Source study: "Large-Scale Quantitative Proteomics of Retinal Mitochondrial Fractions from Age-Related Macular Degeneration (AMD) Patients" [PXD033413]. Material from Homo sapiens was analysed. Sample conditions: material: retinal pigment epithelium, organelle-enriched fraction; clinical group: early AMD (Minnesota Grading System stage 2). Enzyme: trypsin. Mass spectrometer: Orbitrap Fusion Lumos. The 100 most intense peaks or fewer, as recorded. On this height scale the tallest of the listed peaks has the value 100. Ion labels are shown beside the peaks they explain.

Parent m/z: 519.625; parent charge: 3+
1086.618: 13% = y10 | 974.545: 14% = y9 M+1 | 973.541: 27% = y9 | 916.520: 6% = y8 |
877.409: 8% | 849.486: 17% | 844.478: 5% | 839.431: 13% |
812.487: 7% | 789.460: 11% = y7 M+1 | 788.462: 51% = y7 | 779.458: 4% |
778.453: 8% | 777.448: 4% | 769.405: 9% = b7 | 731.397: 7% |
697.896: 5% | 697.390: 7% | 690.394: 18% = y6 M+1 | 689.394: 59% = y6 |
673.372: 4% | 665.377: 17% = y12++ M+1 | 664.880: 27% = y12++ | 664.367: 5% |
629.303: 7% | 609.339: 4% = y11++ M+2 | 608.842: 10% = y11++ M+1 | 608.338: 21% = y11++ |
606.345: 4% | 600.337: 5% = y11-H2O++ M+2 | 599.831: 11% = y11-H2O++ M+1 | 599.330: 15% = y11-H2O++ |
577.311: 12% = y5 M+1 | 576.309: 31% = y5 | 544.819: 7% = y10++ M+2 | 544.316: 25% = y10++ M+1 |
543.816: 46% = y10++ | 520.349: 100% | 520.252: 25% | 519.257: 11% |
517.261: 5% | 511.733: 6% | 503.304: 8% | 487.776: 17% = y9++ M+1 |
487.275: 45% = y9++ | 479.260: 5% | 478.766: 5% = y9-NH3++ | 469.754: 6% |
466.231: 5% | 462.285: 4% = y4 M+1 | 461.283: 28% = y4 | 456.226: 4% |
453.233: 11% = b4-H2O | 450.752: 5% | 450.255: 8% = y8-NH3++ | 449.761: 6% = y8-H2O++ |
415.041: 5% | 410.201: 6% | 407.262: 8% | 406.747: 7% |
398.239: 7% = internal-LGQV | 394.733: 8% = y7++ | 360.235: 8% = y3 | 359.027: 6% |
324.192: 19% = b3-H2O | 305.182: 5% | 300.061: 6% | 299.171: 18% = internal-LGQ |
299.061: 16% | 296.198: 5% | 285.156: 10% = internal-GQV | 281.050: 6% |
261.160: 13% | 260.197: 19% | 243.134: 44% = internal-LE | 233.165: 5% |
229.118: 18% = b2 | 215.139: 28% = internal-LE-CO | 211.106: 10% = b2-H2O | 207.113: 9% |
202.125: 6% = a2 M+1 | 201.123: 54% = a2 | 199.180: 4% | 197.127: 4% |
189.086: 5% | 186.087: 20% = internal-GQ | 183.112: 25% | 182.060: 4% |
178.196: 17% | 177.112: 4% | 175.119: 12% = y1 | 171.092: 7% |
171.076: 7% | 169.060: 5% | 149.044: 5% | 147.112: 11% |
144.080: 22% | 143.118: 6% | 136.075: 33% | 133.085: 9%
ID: EVLELGQVLDTGKR
P(correct): 99%
Formula: C67H117N19O23
Bonds covered: 11 of 13
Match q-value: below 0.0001
From protein: Protein canopy homolog 4 (CNPY4, Q8N129)
Organism: Homo sapiens
Neutral mass: 1555.853 Da